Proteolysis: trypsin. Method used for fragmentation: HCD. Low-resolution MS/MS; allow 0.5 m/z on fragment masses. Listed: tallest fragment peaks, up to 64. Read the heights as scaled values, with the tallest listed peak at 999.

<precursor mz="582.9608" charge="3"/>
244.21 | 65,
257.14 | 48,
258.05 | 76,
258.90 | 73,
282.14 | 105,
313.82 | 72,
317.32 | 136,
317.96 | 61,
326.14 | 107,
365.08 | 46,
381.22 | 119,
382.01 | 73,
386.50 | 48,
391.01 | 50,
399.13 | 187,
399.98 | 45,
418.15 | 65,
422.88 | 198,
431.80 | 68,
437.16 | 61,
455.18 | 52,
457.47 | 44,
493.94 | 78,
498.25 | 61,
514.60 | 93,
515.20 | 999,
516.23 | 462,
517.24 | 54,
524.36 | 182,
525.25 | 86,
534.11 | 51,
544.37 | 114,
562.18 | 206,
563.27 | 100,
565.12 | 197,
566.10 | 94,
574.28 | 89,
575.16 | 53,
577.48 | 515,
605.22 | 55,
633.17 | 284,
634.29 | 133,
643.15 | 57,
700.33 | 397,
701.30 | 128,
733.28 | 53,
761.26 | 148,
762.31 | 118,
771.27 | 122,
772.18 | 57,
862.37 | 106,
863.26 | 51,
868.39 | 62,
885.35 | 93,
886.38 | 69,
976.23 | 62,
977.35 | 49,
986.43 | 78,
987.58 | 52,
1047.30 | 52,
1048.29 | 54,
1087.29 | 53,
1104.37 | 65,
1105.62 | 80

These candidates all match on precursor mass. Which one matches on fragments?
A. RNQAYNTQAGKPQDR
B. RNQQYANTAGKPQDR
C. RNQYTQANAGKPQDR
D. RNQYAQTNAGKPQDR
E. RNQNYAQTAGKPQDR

D (RNQYAQTNAGKPQDR). Matched b and y ions per candidate: 14 for A, 17 for B, 17 for C, 23 for D and 14 for E.

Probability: 99%
Peak assignments: 418.15 -> y3, 515.20 -> y4, 700.33 -> y6, 771.27 -> y7, 885.35 -> y8, 986.43 -> y9, 399.13 -> b3, 562.18 -> b4, 633.17 -> b5, 317.32 -> b5^2, 761.26 -> b6, 381.22 -> b6^2, 862.37 -> b7, 431.80 -> b7^2, 976.23 -> b8, 1047.30 -> b9, 524.36 -> b9^2, 1104.37 -> b10, 498.25 -> y4-NH3, 868.39 -> y8-NH3, 605.22 -> a5, 733.28 -> a6, 399.98 -> b3 M+1, 516.23 -> y4 M+1, 563.27 -> b4 M+1, 634.29 -> b5 M+1, 701.30 -> y6 M+1, 772.18 -> y7 M+1, 863.26 -> b7 M+1, 977.35 -> b8 M+1, 987.58 -> y9 M+1